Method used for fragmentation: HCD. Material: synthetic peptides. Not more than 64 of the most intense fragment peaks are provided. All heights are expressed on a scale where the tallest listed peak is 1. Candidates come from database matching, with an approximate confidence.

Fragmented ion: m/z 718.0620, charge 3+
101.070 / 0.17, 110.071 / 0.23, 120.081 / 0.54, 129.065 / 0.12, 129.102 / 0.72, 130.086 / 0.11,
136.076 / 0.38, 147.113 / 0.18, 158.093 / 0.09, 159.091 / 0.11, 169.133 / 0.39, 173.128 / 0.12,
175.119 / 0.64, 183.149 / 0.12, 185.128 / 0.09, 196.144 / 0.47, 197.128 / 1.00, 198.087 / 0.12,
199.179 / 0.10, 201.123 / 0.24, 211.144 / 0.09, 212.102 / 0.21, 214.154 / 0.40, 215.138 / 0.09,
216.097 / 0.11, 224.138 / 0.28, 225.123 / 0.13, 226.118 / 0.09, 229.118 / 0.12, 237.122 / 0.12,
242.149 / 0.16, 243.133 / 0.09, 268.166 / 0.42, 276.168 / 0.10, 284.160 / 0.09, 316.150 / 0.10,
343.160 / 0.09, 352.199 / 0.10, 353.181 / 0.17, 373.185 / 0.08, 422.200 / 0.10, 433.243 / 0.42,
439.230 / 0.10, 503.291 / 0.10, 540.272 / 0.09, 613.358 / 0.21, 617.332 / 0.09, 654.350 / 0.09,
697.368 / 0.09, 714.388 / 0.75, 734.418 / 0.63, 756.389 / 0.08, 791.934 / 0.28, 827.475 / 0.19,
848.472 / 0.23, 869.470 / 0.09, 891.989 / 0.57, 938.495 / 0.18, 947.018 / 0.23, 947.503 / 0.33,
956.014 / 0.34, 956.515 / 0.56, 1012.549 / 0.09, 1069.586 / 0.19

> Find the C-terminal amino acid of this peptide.
It is arginine (R).

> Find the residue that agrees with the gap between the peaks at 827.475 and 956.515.
The spacing comes out at 129.040. That corresponds to glutamate (E), residue mass 129.043.

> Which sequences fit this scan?
  QLQSLDLERIEIPNINTR (confidence 0.99)

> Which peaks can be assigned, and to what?
y1 (175.119), y2 (276.168), y4 (503.291), y5 (617.332), y6 (714.388), y7 (827.475), y8 (956.515), y9 (1069.586), y10++ (613.358), y12++ (734.418), y13++ (791.934), y14++ (848.472), y15++ (891.989), y16++ (956.014), y17++ (1012.549), b2 (242.149), y1-NH3 (158.093), y3-NH3 (373.185), y6-NH3 (697.368), y8-H2O (938.495), y16-H2O++ (947.018), y16-NH3++ (947.503), b2-H2O (224.138), b2-NH3 (225.123), b3-H2O (352.199), b3-NH3 (353.181), b4-H2O (439.230), b11-H2O++ (654.350), a1 (101.070), a2 (214.154), int. SL-CO (173.128), int. IP-CO (183.149), int. QS-H2O (198.087), int. SL (201.123), int. IP (211.144), int. PN (212.102), int. LE-CO (215.138), int. QS (216.097), int. LD (229.118), int. LE (243.133), int. SLD (316.150)

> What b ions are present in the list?
b2.